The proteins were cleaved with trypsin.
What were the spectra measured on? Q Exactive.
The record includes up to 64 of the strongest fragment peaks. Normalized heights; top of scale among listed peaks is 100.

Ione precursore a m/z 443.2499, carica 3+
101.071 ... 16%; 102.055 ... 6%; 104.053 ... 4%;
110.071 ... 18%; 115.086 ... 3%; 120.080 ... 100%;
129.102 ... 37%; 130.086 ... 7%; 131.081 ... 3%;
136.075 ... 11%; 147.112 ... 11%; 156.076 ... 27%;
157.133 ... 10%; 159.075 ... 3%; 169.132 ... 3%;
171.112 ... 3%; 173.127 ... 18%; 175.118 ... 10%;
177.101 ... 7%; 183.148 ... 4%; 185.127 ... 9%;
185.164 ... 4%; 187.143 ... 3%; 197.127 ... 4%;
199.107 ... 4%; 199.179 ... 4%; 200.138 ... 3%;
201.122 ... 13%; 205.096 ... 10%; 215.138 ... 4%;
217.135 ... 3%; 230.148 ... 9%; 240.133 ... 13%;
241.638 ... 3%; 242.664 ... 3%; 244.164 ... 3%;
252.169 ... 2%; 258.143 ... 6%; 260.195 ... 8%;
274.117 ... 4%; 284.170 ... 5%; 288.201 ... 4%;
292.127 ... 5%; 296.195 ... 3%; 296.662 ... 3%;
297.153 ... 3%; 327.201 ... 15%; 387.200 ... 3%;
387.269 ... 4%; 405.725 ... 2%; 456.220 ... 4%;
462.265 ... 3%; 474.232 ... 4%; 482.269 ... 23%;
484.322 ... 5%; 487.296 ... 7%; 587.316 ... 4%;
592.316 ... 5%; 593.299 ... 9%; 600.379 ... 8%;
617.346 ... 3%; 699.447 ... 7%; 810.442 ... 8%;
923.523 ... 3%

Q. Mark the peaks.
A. y1 = 156.076 | y2 = 284.170 | y4 = 482.269 | y4^2+ = 241.638 | y7 = 810.442 | y7^2+ = 405.725 | y8 = 923.523 | y8^2+ = 462.265 | b2 = 205.096 | b3 = 292.127 | y5-18 = 592.316 | y5-17 = 593.299 | y5-18^2+ = 296.662 | y5-17^2+ = 297.153 | b3-18 = 274.117 | b4-18 = 387.200 | b6-18 = 587.316 | a2 = 177.101 | internal PT-28 = 171.112 | internal SL-28 = 173.127 | internal PT = 199.107 | internal SL = 201.122 | internal TK = 230.148 | internal GSL-18 = 240.133 | internal GSL = 258.143 | internal PTK = 327.201 | imm. Q = 101.071 | imm. H = 110.071 | imm. F = 120.080

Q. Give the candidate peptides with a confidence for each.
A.
- FGSLLSIQPTKH, 99%